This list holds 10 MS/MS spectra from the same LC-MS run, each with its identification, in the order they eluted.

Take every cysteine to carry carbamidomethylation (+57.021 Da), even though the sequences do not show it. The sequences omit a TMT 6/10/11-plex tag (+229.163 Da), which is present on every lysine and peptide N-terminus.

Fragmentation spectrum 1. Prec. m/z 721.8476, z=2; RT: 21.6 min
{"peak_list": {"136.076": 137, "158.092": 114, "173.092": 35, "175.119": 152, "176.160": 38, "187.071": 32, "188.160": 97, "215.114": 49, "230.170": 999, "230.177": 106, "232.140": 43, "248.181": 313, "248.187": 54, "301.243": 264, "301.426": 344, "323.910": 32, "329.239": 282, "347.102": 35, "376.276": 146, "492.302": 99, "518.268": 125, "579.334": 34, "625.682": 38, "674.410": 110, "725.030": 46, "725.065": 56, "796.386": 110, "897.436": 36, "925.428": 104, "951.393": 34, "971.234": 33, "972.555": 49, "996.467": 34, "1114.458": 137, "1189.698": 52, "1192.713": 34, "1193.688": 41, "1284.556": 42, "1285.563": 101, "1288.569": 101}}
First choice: VYSCGEATNGR
Reliability: almost certain
Not ruled out: none
Peak assignments: 136.076: Y immonium | 158.092: y1-NH3+ | 175.119: y1+ | 215.114: y2-NH3+ | 230.170: cleaved tag | 232.140: y2+ | 301.243: a1+ | 329.239: b1+ | 347.102: internal CGE | 492.302: b2+ | 518.268: y5+ | 579.334: b3+ | 796.386: b5+ | 897.436: a6+ | 925.428: b6+ | 951.393: y9+ | 996.467: b7+ | 1114.458: y10+

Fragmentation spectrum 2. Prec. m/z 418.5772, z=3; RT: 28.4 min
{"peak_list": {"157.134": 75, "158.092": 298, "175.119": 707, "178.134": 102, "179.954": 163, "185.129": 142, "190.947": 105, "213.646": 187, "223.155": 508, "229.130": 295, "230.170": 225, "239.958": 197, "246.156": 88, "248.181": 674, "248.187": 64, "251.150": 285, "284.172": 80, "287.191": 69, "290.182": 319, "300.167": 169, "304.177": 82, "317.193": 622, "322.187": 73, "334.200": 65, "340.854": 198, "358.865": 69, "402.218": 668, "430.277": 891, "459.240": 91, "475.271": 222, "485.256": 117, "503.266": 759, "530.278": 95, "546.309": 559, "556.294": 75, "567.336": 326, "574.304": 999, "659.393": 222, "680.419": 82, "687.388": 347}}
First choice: GDTALHIAAR
Reliability: almost certain
Not ruled out: none
Peak assignments: 157.134: internal AL-CO | 158.092: y1-NH3+ | 175.119: y1+ | 185.129: internal AL | 223.155: internal LH-CO | 229.130: y2-NH3+ | 230.170: cleaved tag | 246.156: y2+ | 251.150: internal LH | 284.172: y5++ | 287.191: b1+ | 300.167: y3-NH3+ | 317.193: y3+ | 322.187: internal ALH | 402.218: b2+ | 430.277: y4+ | 475.271: a3+ | 485.256: b3-H2O+ | 503.266: b3+ | 546.309: a4+ | 556.294: b4-H2O+ | 567.336: y5+ | 574.304: b4+ | 659.393: a5+ | 680.419: y6+ | 687.388: b5+

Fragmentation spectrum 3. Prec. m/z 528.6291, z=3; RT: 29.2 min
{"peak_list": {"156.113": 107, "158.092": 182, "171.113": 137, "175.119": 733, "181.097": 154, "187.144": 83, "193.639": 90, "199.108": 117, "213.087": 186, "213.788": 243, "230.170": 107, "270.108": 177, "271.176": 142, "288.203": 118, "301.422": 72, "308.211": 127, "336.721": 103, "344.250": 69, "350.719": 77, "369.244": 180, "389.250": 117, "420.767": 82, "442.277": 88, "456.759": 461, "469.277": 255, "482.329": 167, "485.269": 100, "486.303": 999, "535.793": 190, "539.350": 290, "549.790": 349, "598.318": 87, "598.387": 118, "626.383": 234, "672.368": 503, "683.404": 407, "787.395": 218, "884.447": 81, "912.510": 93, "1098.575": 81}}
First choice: RLGSGPDGEPTIR
Reliability: almost certain
Not ruled out: none
Peak assignments: 158.092: y1-NH3+ | 171.113: internal LG | 175.119: y1+ | 181.097: internal PT-H2O | 193.639: b1++ | 199.108: internal PT | 213.087: internal PD | 230.170: cleaved tag | 270.108: internal GPD | 271.176: y2-NH3+ | 288.203: y2+ | 350.719: b5++ | 389.250: y3+ | 456.759: b7++ | 469.277: y4-NH3+ | 482.329: b2-NH3+ | 485.269: b8++ | 486.303: y4+ | 539.350: b3-NH3+ | 549.790: b9++ | 598.318: b10++ | 626.383: b4-NH3+ | 672.368: y6+ | 683.404: b5-NH3+ | 787.395: y7+ | 884.447: y8+ | 912.510: b7+ | 1098.575: b9+

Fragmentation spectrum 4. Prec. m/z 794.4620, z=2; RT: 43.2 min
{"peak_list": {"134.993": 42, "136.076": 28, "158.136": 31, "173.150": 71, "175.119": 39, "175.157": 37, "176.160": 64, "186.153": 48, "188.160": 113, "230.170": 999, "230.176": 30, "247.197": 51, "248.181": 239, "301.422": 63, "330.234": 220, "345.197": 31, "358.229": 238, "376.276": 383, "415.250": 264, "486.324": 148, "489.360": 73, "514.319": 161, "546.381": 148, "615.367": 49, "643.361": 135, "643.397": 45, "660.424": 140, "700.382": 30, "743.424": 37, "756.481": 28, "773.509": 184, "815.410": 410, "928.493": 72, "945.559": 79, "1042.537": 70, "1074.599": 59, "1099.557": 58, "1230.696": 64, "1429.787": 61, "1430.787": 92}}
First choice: QGVEGDINGLK
Reliability: almost certain
Not ruled out: none
Peak assignments: 230.170: cleaved tag | 330.234: a1+ | 358.229: b1+ | 376.276: y1+ | 415.250: b2+ | 486.324: a3+ | 489.360: y2+ | 514.319: b3+ | 546.381: y3+ | 615.367: a4+ | 643.361: b4+ | 643.397: y4-NH3+ | 660.424: y4+ | 700.382: b5+ | 756.481: y5-NH3+ | 773.509: y5+ | 815.410: b6+ | 928.493: b7+ | 945.559: y7+ | 1042.537: b8+ | 1074.599: y8+ | 1099.557: b9+ | 1230.696: y10+

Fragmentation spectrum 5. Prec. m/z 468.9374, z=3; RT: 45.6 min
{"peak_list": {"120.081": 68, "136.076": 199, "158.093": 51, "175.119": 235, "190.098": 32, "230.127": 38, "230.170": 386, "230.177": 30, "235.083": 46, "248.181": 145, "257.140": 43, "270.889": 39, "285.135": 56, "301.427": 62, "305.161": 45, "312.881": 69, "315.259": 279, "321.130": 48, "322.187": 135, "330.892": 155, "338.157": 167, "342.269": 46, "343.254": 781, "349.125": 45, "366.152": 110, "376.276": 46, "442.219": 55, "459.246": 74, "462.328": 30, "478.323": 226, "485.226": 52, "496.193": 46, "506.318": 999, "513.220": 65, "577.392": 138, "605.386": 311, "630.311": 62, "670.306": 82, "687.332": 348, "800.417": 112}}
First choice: LYVIGGNHFR
Reliability: almost certain
Not ruled out: none
Peak assignments: 120.081: F immonium | 136.076: Y immonium | 158.093: y1-NH3+ | 175.119: y1+ | 230.127: y3++ | 230.170: cleaved tag | 257.140: internal HF-CO | 285.135: internal HF | 305.161: y2-NH3+ | 315.259: a1+ | 322.187: y2+ | 343.254: b1+ | 366.152: internal GGNH | 442.219: y3-NH3+ | 459.246: y3+ | 478.323: a2+ | 506.318: b2+ | 577.392: a3+ | 605.386: b3+ | 630.311: y5+ | 670.306: y6-NH3+ | 687.332: y6+ | 800.417: y7+

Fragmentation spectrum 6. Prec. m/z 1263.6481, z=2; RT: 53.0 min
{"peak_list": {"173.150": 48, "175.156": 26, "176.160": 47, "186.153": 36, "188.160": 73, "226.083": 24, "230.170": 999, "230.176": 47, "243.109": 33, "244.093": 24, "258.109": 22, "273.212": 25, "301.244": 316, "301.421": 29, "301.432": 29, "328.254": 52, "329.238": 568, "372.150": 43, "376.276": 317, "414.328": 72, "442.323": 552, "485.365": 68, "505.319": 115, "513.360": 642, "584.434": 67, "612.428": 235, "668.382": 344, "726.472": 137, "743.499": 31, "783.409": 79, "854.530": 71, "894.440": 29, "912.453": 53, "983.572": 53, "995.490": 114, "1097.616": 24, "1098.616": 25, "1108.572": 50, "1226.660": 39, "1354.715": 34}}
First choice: VLAVNQENEQLM[Oxidation]EDYEK
Reliability: almost certain
Not ruled out: none
Peak assignments: 226.083: internal EN-H2O | 230.170: cleaved tag | 243.109: internal NQ | 244.093: internal EN | 258.109: internal QE | 301.244: a1+ | 329.238: b1+ | 372.150: internal NQE | 376.276: y1+ | 414.328: a2+ | 442.323: b2+ | 485.365: a3+ | 505.319: y2+ | 513.360: b3+ | 584.434: a4+ | 612.428: b4+ | 668.382: y3+ | 726.472: b5+ | 783.409: y4+ | 854.530: b6+ | 894.440: y5-H2O+ | 912.453: y5+ | 983.572: b7+ | 995.490: y6-CH4SO+ | 1097.616: b8+ | 1098.616: b8+ 13C | 1108.572: y7-CH4SO+ | 1226.660: b9+ | 1354.715: b10+

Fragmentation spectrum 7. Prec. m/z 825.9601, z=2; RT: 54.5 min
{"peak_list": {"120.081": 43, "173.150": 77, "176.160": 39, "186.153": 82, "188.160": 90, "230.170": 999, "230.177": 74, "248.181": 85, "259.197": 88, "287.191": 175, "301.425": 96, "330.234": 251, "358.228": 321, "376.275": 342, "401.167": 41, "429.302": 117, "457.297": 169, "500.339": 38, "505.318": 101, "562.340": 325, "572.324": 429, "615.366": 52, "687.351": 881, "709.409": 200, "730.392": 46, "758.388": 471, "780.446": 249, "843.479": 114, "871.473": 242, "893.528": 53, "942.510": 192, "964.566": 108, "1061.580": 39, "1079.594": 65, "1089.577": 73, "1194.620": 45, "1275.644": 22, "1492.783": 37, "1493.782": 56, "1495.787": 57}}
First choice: GAVDDAIAFGEK
Reliability: almost certain
Not ruled out: none
Peak assignments: 120.081: F immonium | 230.170: cleaved tag | 259.197: a1+ | 287.191: b1+ | 330.234: a2+ | 358.228: b2+ | 376.275: y1+ | 401.167: internal AVDD | 429.302: a3+ | 457.297: b3+ | 505.318: y2+ | 562.340: y3+ | 572.324: b4+ | 687.351: b5+ | 709.409: y4+ | 730.392: a6+ | 758.388: b6+ | 780.446: y5+ | 843.479: a7+ | 871.473: b7+ | 893.528: y6+ | 942.510: b8+ | 964.566: y7+ | 1061.580: y8-H2O+ | 1079.594: y8+ | 1089.577: b9+ | 1194.620: y9+ | 1275.644: b11+

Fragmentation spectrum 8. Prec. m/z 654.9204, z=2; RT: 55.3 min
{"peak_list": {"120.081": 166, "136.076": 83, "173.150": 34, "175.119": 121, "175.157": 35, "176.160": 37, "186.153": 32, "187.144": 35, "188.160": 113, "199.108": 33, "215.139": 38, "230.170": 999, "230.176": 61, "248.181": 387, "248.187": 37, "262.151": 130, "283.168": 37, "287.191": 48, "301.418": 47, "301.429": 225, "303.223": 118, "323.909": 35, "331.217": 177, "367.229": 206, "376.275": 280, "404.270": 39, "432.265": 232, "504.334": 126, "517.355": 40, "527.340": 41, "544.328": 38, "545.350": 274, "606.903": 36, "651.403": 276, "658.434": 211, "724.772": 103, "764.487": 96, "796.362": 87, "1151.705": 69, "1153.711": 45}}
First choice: TTLIFQK
Reliability: almost certain
Not ruled out: none
Peak assignments: 120.081: F immonium | 230.170: cleaved tag | 303.223: a1+ | 331.217: b1+ | 376.275: y1+ | 404.270: a2+ | 432.265: b2+ | 504.334: y2+ | 517.355: a3+ | 527.340: b3-H2O+ | 545.350: b3+ | 651.403: y3+ | 658.434: b4+ | 764.487: y4+

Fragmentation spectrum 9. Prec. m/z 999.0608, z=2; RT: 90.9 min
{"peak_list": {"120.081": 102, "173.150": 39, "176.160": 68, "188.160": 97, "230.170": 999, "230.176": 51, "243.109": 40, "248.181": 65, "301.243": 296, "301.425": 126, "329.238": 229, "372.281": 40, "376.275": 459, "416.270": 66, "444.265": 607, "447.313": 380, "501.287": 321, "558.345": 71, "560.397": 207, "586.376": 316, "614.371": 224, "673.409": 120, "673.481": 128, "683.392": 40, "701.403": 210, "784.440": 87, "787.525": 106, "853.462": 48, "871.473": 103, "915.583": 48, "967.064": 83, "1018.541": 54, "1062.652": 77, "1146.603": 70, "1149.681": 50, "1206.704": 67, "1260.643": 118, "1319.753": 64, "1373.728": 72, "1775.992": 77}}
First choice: VDGISM[Oxidation]SFQNLLAK
Reliability: almost certain
Not ruled out: none
Peak assignments: 120.081: F immonium | 230.170: cleaved tag | 243.109: internal QN | 301.243: a1+ | 329.238: b1+ | 376.275: y1+ | 416.270: a2+ | 444.265: b2+ | 447.313: y2+ | 501.287: b3+ | 560.397: y3+ | 586.376: a4+ | 614.371: b4+ | 673.409: a5+ | 673.481: y4+ | 683.392: b5-H2O+ | 701.403: b5+ | 784.440: b6-CH4SO+ | 787.525: y5+ | 871.473: b7-CH4SO+ | 915.583: y6+ | 967.064: parent-CH4SO++ | 1018.541: b8-CH4SO+ | 1062.652: y7+ | 1146.603: b9-CH4SO+ | 1149.681: y8+ | 1260.643: b10-CH4SO+ | 1319.753: y10-CH4SO+ | 1373.728: b11-CH4SO+

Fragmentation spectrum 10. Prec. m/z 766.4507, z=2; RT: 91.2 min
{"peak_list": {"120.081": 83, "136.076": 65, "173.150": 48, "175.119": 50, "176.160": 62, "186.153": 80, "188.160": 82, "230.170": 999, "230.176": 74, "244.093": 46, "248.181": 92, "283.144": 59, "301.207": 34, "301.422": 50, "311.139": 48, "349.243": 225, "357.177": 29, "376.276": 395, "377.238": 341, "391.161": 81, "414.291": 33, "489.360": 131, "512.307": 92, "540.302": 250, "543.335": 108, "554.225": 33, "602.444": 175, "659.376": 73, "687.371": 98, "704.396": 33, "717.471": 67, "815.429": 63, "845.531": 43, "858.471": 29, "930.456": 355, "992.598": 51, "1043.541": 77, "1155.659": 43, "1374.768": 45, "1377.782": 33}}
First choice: FYFQDLIK
Reliability: almost certain
Not ruled out: none
Peak assignments: 120.081: F immonium | 136.076: Y immonium | 230.170: cleaved tag | 244.093: internal QD | 283.144: internal YF-CO | 311.139: internal YF | 349.243: a1+ | 357.177: internal QDL | 376.276: y1+ | 377.238: b1+ | 391.161: internal FQD | 489.360: y2+ | 512.307: a2+ | 540.302: b2+ | 554.225: internal YFQD | 602.444: y3+ | 659.376: a3+ | 687.371: b3+ | 717.471: y4+ | 815.429: b4+ | 845.531: y5+ | 930.456: b5+ | 992.598: y6+ | 1043.541: b6+ | 1155.659: y7+

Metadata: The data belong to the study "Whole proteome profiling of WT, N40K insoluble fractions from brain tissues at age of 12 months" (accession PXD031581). Source species: Mus musculus. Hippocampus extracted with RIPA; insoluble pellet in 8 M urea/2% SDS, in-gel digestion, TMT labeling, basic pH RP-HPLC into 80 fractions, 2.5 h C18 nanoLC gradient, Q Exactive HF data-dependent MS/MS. Sample conditions: run type: fraction series; material: hippocampus; time: 12 months of age; extract: RIPA-insoluble fraction (8 M urea, 2% SDS); tmt mix: wild type and N40K transgenic; fraction: 36. enzyme=trypsin. The fragmentation method was HCD, and the measurements were made on Q Exactive HF.